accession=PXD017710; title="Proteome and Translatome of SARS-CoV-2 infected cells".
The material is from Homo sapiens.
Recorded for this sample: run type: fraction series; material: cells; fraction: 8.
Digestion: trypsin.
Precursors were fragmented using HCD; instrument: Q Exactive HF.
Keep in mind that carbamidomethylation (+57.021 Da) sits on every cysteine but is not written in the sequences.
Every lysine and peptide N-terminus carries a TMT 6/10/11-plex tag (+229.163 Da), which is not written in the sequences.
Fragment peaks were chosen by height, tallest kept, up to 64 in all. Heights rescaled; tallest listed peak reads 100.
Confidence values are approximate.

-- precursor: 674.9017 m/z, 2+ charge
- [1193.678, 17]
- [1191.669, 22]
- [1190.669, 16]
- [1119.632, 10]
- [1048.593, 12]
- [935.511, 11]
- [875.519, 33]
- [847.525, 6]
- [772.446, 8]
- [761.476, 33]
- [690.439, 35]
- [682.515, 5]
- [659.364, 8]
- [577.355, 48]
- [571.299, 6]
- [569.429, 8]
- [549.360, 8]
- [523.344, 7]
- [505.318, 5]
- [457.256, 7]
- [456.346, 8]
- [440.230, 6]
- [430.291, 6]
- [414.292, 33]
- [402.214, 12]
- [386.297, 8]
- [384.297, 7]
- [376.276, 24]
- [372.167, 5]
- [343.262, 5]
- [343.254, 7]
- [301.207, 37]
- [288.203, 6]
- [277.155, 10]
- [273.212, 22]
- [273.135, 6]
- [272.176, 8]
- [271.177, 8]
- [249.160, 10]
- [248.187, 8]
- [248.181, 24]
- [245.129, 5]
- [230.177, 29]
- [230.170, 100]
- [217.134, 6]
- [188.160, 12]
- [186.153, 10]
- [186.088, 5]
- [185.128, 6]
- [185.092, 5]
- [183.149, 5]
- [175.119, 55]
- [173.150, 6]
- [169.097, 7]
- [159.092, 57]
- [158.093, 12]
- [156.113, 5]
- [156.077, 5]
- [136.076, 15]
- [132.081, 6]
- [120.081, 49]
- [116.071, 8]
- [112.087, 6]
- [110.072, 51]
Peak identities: 230.170 whole tag, 159.092 immonium W, 175.119 y1, 577.355 b3, 301.207 b1, 690.439 b4, 875.519 b6, 414.292 b2, 761.476 b5, 273.212 a1, 136.076 immonium Y, 1048.593 y8, 158.093 y1-NH3, 935.511 y7, 277.155 internal LY, 249.160 internal LY-CO, 271.177 y2-NH3, 659.364 y5, 549.360 a3, 386.297 a2, 772.446 y6, 457.256 y3-NH3, 571.299 y4-NH3, 847.525 a6, 288.203 y2, 185.128 internal LA, 112.087 immonium R-NH3, 372.167 internal ANW, 186.088 internal AN
Suggested sequence: ALYLANWIR
Confidence in the match: 0.99
Mods: only the fixed ones
Theoretical neutral mass: 1347.7866 Da
Precursor mass error: +1.7 ppm
Intensity explained: 59%
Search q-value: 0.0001
Protein match: ER lumen protein-retaining receptor 3 (KDELR3, O43731)
Residues: 160-168
Observed mass: 1347.789 Da
Stretches of unproven order: none